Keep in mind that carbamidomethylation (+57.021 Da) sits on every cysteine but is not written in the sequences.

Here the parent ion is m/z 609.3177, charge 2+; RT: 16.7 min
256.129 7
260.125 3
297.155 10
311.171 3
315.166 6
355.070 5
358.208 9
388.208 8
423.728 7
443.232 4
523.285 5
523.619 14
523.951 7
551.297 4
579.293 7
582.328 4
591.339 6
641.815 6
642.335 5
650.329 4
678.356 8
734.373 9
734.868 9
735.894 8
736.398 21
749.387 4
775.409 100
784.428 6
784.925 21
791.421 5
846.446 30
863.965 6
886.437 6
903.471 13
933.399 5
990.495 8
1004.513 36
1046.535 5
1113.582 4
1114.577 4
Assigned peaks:
y7: 775.409
y9: 1004.513
y8: 903.471
b3-18: 297.155
y6: 678.356
y7^2: 388.208
y5: 579.293
b3: 315.166
y8-17: 886.437
Candidate sequences:
* NVTQPVAFDAR: 99%
Precursor mass error: +0.7 ppm | Backbone bonds with an ion: 5 of 10 | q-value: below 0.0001 | Precursor neutral mass: 1216.621 Da | Stretches of unproven order: N1-V2, A7-R11

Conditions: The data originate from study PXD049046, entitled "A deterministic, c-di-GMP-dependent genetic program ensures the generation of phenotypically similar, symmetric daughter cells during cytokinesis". Species of origin: Myxococcus xanthus. Recorded for this sample: material: cells; treatment: biotin 100 µM and cephalexin 35 µg/ml; time: 4 h; medium: 1% CTT liquid medium; extract: streptavidin enrichment of biotinylated proteins, on-bead tryptic digest. Protein digestion was performed with trypsin. Note that the data were acquired on Orbitrap Exploris 480 with HCD fragmentation.